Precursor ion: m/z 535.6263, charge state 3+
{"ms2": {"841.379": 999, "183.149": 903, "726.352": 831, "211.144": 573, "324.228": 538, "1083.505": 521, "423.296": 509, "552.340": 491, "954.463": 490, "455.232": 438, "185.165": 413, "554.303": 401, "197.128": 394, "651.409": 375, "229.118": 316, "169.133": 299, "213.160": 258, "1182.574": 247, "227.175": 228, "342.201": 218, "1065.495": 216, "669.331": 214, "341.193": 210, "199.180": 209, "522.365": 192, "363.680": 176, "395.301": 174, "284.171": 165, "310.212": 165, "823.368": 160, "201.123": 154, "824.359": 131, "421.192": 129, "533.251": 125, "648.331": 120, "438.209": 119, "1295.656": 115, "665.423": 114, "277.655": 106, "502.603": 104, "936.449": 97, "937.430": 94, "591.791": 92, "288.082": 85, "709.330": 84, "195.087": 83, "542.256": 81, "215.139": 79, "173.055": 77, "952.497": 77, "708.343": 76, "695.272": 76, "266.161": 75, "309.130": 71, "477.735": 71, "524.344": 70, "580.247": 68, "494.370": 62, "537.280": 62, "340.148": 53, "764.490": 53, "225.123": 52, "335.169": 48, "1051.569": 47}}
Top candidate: VPILVELDGDVNGHK
Reliability: 98%
Modified residues: none
Precursor error: +0.1 ppm
Bond coverage: 13 of 14
From protein: Green fluorescent protein (GFP, P42212)
Measured neutral mass: 1603.857 Da
Cleavage: one end was not made by the enzyme
Peak annotations: y2 284.171 | y3 341.193 | y4 455.232 | y5 554.303 | y5++ 277.655 | y6 669.331 | y6++ 335.169 | y7 726.352 | y7++ 363.680 | y8 841.379 | y8++ 421.192 | y9 954.463 | y9++ 477.735 | y10 1083.505 | y10++ 542.256 | y11 1182.574 | y11++ 591.791 | y12 1295.656 | y12++ 648.331 | y14+++ 502.603 | b2 197.128 | b3 310.212 | b4 423.296 | b5 522.365 | b6 651.409 | b7 764.490 | b10 1051.569 | y2-H2O 266.161 | y4-NH3 438.209 | y5-NH3 537.280 | y7-H2O 708.343 | y7-NH3 709.330 | y8-H2O 823.368 | y8-NH3 824.359 | y9-H2O 936.449 | y9-NH3 937.430 | y10-H2O 1065.495 | y10-H2O++ 533.251 | a2 169.133 | a4 395.301 | a5 494.370 | int(DG) 173.055 | int(PI-CO) 183.149 | int(LV-CO) 185.165 | int(GH) 195.087 | int(IL-CO) 199.180 | int(VE-CO) 201.123 | int(PI) 211.144 | int(LV) 213.160 | int(IL) 227.175 | int(VE) 229.118 | int(DGD) 288.082 | int(NGH) 309.130 | int(PIL) 324.228 | int(LVE) 342.201 | int(PILVE) 552.340 | int(PILVEL) 665.423

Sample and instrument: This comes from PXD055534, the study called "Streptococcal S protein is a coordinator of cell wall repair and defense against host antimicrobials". The sample is from Streptococcus pneumoniae D39. Sample details: strain: D39; material: cell lysate; medium: C+Y medium; time: exponential phase (OD600 0.2); extract: GFP-Trap pull-down. Digestion was done with trypsin. Acquired on Orbitrap Exploris 480.